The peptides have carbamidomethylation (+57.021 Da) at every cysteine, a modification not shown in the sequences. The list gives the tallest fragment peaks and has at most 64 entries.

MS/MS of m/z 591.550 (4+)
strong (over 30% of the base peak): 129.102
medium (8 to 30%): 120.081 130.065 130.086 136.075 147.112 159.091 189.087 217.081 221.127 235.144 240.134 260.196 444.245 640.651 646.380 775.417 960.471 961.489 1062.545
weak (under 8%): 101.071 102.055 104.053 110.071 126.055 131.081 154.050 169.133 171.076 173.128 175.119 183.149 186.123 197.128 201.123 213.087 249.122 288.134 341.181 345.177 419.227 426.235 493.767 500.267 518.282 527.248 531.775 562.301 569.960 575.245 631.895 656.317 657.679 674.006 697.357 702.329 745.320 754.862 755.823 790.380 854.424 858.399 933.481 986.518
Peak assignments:
ion	m/z
y1	147.112
y2	260.196
y4	518.282
y5	646.380
y6	775.417
y7	961.489
y8	1062.545
y8++	531.775
y11++	697.357
y12++	754.862
y13++	790.380
y14++	854.424
y14+++	569.960
y16++	960.471
y16+++	640.651
b2	217.081
b3	345.177
b4	444.245
b6	656.317
y1-H2O	129.102
y1-NH3	130.086
y4-H2O	500.267
b4-H2O	426.235
b8-H2O++	419.227
a2	189.087
VP-CO internal	169.133
VP internal	197.128
PD internal	213.087
TW internal	288.134
PDK internal	341.181
PDKAD internal	527.248
Imm-E	102.055
Imm-M	104.053
Imm-W	159.091
ID: SEKVPDKADSMLTWEKEELK - confident
Mods: none; Intensity explained: 67%; Backbone bonds with an ion: 14 of 19; Source protein: Tektin-like protein 1 (TEKTL1, Q8IYK2); Location: 188-207

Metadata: Sample from Homo sapiens. The sample: material: ejaculated spermatozoa. Digested with trypsin. Which fragmentation method? HCD.